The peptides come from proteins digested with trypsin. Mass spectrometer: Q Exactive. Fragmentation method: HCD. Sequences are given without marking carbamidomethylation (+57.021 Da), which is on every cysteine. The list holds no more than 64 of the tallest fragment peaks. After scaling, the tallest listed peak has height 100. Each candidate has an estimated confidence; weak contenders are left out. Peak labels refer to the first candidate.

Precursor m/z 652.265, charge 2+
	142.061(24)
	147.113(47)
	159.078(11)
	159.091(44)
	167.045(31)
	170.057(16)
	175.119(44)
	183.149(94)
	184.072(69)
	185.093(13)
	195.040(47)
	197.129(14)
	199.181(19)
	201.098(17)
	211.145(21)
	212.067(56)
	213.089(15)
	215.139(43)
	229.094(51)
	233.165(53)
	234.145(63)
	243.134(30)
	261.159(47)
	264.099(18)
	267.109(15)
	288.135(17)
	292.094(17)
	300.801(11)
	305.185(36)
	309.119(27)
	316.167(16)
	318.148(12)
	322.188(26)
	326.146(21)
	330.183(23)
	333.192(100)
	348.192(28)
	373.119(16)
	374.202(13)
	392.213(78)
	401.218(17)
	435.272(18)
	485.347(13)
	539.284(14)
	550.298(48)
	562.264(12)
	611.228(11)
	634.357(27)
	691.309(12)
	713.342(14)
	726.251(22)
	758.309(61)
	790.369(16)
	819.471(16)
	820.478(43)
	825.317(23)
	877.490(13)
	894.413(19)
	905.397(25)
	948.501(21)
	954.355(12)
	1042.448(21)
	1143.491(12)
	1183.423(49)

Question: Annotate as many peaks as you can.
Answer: y1 at 147.113, imm W at 159.091, y2-17 at 316.167, y2 at 333.192, y4 at 562.264, y5 at 691.309, y6 at 790.369, y7 at 905.397, y8 at 1042.448, y9 at 1143.491

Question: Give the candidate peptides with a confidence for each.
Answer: CTHDVENDWK
Assignment confidence: 90%
Also possible: none close

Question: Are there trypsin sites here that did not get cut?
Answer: None were missed.

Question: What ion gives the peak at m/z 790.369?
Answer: The identity of the m/z 790.369 peak is y6: the last 6 residues (VENDWK), charge 1+.

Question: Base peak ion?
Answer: m/z 333.192 is identified as y2, representing the last 2 residues (WK), charge 1+.

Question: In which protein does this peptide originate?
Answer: Integral membrane transport protein UST4r (Ust4r, A0A8I6ANT8), residues 526 to 535.